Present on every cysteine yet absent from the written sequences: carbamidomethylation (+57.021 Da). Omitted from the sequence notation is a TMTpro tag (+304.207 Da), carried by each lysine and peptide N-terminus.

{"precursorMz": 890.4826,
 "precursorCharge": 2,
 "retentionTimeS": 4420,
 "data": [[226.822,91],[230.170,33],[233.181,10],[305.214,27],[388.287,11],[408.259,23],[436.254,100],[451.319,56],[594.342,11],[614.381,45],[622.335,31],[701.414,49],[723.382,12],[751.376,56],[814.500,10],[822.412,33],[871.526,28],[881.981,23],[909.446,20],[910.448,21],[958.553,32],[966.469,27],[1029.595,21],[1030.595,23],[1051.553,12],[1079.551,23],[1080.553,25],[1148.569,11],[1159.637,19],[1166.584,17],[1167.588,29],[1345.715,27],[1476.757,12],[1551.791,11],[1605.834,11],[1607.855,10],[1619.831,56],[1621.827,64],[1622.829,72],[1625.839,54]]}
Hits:
1. MWEASGLSYK, probability 0.99
Modified residues: only the fixed ones
Calculated mass: 1778.9522 Da
Mass error: -0.9 ppm
Observed mass: 1778.951 Da
Order taken from the database: none
Interpreted peaks: 305.214 = cleaved tag, 408.259 = a1+, 436.254 = b1+, 451.319 = y1+, 594.342 = a2+, 614.381 = y2+, 622.335 = b2+, 701.414 = y3+, 723.382 = a3+, 751.376 = b3+, 814.500 = y4+, 822.412 = b4+, 871.526 = y5+, 909.446 = b5+, 910.448 = b5+ M+1, 958.553 = y6+, 966.469 = b6+, 1029.595 = y7+, 1030.595 = y7+ M+1, 1051.553 = a7+, 1079.551 = b7+, 1080.553 = b7+ M+1, 1148.569 = b8-H2O+, 1166.584 = b8+

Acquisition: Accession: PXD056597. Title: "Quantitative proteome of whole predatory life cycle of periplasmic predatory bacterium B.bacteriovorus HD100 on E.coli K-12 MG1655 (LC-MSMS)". The material is from Bdellovibrio bacteriovorus HD100. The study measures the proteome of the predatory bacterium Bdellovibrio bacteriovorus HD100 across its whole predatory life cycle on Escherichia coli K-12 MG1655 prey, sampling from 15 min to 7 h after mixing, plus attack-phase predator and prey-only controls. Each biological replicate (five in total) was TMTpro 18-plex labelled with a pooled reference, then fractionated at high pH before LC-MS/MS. The sample: strain: HD100 and K-12 MG1655; material: cell pellet; genotype: wild type; medium: Ca/HEPES buffer. Digestion was done with trypsin. Source instrument: Orbitrap Fusion Lumos.